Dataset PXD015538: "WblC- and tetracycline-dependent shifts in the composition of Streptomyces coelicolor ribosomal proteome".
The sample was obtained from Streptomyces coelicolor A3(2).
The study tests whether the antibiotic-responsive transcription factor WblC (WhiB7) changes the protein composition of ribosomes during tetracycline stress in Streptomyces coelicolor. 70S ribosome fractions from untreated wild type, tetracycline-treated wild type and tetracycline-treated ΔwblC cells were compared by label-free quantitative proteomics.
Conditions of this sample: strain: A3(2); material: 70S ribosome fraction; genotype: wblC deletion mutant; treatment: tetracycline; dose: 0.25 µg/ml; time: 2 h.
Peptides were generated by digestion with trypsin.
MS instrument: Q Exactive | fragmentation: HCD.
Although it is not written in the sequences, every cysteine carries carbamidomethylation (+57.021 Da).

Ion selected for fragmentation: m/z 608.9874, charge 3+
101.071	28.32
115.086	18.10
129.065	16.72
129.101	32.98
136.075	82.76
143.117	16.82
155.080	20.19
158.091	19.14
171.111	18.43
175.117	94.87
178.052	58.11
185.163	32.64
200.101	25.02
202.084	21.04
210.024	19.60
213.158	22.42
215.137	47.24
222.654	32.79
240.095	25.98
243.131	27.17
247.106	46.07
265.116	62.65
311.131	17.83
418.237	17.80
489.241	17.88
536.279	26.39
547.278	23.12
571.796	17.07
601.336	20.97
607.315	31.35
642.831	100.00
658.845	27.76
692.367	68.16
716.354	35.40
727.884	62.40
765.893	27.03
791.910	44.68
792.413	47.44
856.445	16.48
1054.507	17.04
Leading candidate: IEQAVAAAGPVRDEATAR
Confidence in the match: very strong
Elemental formula: C76H129N25O27
Theoretical neutral mass: 1823.9490 Da
Error: -4.7 ppm
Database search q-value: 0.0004
Protein match: Regulatory protein (SCO3857, Q9XA07)
Protein's organism: Streptomyces coelicolor
Neutral mass: 1823.940 Da
Fragment ions:
y13²⁺: 642.831
y1: 175.117
y14²⁺: 692.367
y15²⁺: 727.884
y16²⁺ isotope: 792.413
a2: 215.137
y16²⁺: 791.910
y12²⁺: 607.315
immonium Q: 101.071
b2: 243.131
y10²⁺: 536.279
int. QA: 200.101
y5: 547.278
int. GP: 155.080
y1-NH3: 158.091
int. AV: 171.111
y4: 418.237
y11²⁺: 571.796
y10-NH3: 1054.507
int. AV-CO: 143.117
int. AG: 129.065
y17²⁺: 856.445